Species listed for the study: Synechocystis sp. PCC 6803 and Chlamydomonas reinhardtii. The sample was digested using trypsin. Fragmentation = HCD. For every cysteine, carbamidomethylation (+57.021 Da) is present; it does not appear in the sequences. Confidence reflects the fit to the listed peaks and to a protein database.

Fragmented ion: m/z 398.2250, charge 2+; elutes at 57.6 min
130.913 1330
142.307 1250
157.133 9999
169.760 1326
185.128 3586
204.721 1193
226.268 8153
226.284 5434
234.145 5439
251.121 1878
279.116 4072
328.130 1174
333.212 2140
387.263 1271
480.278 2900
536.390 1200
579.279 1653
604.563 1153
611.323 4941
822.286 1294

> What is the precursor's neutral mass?
794.435 Da. Working: subtract the proton mass 1.00728 from the m/z, then multiply by 2.

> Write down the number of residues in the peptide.
7 residues in total.

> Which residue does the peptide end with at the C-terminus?
K, lysine.

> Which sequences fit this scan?
- ALMFVSK: 99%

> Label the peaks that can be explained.
a2	157.133
y2	234.145
y5	611.323
internal MF	279.116
b2	185.128
y4	480.278
y3	333.212
internal MF-CO	251.121

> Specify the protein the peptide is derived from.
methionine--tRNA ligase (CHLRE_02g087950v5, A0A2K3E124, Chlamydomonas reinhardtii), residues 593 to 599.